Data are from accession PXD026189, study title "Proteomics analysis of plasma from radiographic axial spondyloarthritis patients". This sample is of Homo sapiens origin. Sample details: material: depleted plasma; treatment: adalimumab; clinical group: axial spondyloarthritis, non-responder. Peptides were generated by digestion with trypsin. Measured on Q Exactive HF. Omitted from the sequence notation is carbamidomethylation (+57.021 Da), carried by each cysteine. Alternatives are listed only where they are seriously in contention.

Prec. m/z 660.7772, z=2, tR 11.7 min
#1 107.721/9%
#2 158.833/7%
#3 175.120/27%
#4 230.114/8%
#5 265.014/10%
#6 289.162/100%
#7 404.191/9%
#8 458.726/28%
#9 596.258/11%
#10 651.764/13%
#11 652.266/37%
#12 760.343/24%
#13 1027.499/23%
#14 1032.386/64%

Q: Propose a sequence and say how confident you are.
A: ECDRPCVN[Deamidated]GGR
Certainty: almost certain, 99%

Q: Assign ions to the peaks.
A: 175.120 [y1], 289.162 [y3], 404.191 [y4], 760.343 [y7], 458.726 [y8 2+], 596.258 [y10 2+], 1032.386 [b8], 651.764 [precursor-H2O 2+], 652.266 [precursor-NH3 2+]

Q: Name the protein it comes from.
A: Attractin (ATRN, O75882), residues 100 to 110.

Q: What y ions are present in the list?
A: y1, y3, y4, y7, y8 and y10.